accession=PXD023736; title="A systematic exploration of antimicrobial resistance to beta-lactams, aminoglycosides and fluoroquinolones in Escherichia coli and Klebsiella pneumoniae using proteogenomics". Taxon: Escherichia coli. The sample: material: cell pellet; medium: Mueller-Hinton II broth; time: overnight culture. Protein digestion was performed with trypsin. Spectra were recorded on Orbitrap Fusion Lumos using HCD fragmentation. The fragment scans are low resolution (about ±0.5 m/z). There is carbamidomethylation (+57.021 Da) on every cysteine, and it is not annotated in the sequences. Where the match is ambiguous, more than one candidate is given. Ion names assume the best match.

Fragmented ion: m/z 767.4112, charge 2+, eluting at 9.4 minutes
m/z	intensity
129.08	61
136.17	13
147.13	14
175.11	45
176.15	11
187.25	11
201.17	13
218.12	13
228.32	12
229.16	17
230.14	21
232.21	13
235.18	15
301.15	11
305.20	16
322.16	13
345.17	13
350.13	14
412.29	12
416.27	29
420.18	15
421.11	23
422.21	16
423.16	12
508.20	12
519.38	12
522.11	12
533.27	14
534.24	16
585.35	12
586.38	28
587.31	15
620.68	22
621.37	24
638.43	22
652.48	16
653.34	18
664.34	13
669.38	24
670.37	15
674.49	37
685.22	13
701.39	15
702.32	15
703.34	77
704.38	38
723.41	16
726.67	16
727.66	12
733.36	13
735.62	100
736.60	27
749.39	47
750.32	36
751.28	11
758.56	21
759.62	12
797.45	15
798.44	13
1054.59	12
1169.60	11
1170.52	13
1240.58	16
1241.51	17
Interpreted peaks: 175.11 (y1 +R); 232.21 (y2 +G); 345.17 (y3 +L); 586.38 (y6 +GLA); 733.36 (y7 +M[+15.9949]); 230.14 (b2 +TK); 301.15 (b3 +A); 416.27 (y4 or b4); 758.56 (p-H2O²⁺)
Top hit: TKADQEKM[+15.9949]GLALGR, 0.65; alternatively KTADQEKM[+15.9949]GLALGR, 0.25
Neutral mass: 1532.808 Da